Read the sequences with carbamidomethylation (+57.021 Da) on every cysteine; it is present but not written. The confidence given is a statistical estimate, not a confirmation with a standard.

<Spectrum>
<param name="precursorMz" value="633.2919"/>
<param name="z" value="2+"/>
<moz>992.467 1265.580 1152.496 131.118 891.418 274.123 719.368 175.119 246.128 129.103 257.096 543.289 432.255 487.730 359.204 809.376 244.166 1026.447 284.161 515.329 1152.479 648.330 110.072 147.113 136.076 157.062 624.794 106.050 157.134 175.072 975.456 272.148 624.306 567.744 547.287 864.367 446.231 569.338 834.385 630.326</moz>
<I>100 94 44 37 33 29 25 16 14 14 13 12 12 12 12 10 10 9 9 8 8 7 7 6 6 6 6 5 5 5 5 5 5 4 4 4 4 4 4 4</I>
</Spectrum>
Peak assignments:
y1-H2O+	129.103
y1+	147.113
a2+	246.128
b2+	274.123
y3+	432.255
y9-H2O++	487.730
y4+	547.287
y10-H2O++	567.744
y5-H2O+	630.326
y5+	648.330
y6+	719.368
y7+	834.385
y8+	891.418
y9-NH3+	975.456
y9+	992.467
y10+	1152.496
p+	1265.580
Potential peptides:
* LCTGDATDREK (99%)
Modified residues: only the fixed ones; Precursor mass error: -2.0 ppm; Intensity explained: 66%; Backbone bonds with an ion: 9 of 10; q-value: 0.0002; Precursor neutral mass: 1264.569 Da; Residues whose order the peaks leave open: R9-E10

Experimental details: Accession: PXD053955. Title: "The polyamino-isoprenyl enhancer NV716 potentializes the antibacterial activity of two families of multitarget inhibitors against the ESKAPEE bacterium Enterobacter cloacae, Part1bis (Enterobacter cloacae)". Sample from Enterobacter cloacae. The protease here was trypsin. The measurements were made on Q Exactive Plus. Multiply charged fragments may be listed at their singly charged m/z, since the data were charge-deconvoluted.